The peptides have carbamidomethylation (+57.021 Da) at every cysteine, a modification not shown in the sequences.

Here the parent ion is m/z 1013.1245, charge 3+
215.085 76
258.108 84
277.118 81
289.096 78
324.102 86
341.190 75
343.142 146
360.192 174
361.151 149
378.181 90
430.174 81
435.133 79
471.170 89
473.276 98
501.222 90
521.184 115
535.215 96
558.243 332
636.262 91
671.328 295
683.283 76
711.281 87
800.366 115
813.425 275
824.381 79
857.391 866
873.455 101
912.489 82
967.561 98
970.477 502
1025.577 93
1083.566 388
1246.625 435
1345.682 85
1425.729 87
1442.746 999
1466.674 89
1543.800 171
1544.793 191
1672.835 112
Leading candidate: MTQCYFEGGYQETPVYLLGELGCGHK [99%]
Molecular formula: C134H197N33O42S3 | Calculated monoisotopic mass: 3036.3456 Da | Explained intensity: 81% | Cleavages seen: 15 of 25 | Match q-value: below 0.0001 | Precursor neutral mass: 3036.352 Da
Fragment ions: 215.09 [b(2)-H2O] | 258.11 [int(QE)] | 277.12 [int(FE)] | 289.10 [int(QC)] | 324.10 [int(CY)] | 341.19 [y(3)] | 343.14 [b(3)-H2O] | 360.19 [int(PVY)] | 361.15 [b(3)] | 471.17 [int(CYF)] | 473.28 [int(PVYL)] | 501.22 [y(4)] | 521.18 [b(4)] | 558.24 [y(5)] | 671.33 [y(6)] | 800.37 [y(7)] | 857.39 [y(8)] | 970.48 [y(9)] | 1083.57 [y(10)] | 1246.63 [y(11)] | 1345.68 [y(12)] | 1425.73 [y(13)-NH3] | 1442.75 [y(13)] | 1543.80 [y(14)] | 1544.79 [y(14) M+1] | 1672.84 [y(15)]

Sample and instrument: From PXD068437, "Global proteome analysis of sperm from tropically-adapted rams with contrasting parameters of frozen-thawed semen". In terms of species, the sample is from Ovis aries. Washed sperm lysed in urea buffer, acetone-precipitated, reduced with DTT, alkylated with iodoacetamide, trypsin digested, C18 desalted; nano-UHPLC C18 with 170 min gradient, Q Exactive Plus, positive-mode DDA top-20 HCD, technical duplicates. Experimental condition: strain: hair sheep. The protease here was trypsin. The instrument was Q Exactive Plus.